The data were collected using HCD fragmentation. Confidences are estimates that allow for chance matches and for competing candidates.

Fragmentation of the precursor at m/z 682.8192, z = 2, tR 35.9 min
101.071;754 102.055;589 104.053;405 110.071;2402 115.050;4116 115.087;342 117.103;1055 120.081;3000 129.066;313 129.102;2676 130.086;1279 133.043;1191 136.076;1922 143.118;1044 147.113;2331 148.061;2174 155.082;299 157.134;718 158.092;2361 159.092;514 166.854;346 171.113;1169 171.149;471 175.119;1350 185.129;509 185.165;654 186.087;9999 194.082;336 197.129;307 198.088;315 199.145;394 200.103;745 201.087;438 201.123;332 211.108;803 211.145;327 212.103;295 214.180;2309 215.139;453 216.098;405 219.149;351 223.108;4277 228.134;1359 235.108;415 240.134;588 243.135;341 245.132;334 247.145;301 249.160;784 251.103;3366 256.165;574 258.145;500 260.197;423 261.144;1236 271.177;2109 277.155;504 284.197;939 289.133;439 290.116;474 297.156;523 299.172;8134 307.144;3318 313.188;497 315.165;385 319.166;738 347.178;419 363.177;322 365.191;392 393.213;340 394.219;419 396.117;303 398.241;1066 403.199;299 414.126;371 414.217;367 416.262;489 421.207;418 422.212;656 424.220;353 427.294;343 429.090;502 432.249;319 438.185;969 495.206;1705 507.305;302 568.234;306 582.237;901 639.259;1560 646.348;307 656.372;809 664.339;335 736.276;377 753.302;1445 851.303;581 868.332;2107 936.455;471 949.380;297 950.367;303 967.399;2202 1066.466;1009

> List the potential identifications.
[Carbamyl]-AALVVDNGSGMC[Carbamidomethyl]K
Probability: 0.99

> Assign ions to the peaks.
* 147.11 = y1
* 307.14 = y2
* 438.19 = y3
* 495.21 = y4
* 582.24 = y5
* 639.26 = y6
* 753.30 = y7
* 868.33 = y8
* 967.40 = y9
* 1066.47 = y10
* 115.05 = b1
* 186.09 = b2
* 299.17 = b3
* 398.24 = b4
* 129.10 = y1-H2O
* 130.09 = y1-NH3
* 289.13 = y2-H2O
* 290.12 = y2-NH3
* 736.28 = y7-NH3
* 851.30 = y8-NH3
* 949.38 = y9-H2O
* 950.37 = y9-NH3
* 158.09 = a2
* 271.18 = a3
* 157.13 = AL-CO internal
* 171.15 = VV-CO internal
* 185.13 = AL internal
* 199.15 = VV internal
* 284.20 = ALV internal
* 104.05 = Imm-M
* 133.04 = Imm-C(cam)

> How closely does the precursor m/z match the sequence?
We calculate m/z 682.8185, so the error is +1.0 ppm.

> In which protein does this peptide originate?
Actin, cytoplasmic 1 (ACTB, P60709), residues 6 to 18.

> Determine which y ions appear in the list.
y1, y2, y3, y4, y5, y6, y7, y8, y9 and y10.

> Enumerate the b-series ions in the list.
b1, b2, b3 and b4.